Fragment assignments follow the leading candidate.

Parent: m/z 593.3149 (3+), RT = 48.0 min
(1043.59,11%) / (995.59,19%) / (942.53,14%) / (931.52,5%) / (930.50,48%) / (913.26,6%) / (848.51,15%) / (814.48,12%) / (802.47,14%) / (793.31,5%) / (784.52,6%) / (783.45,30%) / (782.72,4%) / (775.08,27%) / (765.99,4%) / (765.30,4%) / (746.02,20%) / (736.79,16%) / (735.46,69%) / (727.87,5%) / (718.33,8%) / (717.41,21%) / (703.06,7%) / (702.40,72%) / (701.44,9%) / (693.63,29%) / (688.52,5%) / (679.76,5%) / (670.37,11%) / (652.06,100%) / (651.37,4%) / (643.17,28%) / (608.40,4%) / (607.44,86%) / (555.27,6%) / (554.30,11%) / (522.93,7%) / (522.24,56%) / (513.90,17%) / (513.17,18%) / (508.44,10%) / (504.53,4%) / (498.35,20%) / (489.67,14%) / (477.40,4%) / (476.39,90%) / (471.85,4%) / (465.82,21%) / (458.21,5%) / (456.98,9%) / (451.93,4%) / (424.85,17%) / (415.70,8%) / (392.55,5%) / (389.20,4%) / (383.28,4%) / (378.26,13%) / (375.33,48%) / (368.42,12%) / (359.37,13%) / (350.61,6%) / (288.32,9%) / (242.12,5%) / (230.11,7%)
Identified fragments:
288.32,y2
375.33,y3
476.39,y4
607.44,y5
735.46,y6
368.42,y6 2+
848.51,y7
424.85,y7 2+
995.59,y8
498.35,y8 2+
775.08,y13 2+
230.11,b2
670.37,b6
783.45,b7
930.50,b8
465.82,b8 2+
1043.59,b9
522.24,b9 2+
652.06,b11 2+
702.40,b12 2+
746.02,b13 2+
802.47,b14 2+
765.99,y13-H2O 2+
383.28,b7-H2O 2+
456.98,b8-H2O 2+
693.63,b12-H2O 2+
477.40,y4 isotope
608.40,y5 isotope
784.52,b7 isotope
931.52,b8 isotope
Potential peptides: {"DNPKNTLFLQMTSLR": 0.75, "DNPKNTLFLQMTSIR": 0.25}
Mass alone cannot separate the I and L versions.

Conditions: Species of origin: Mus musculus. Recorded for this sample: material: heart ventricle lysate; treatment: IgG isotype control antibody. Digested with trypsin. Mass spectrometer: LTQ Orbitrap Discovery. Fragmentation method: CID. Fragment m/z values are accurate only to about 0.5.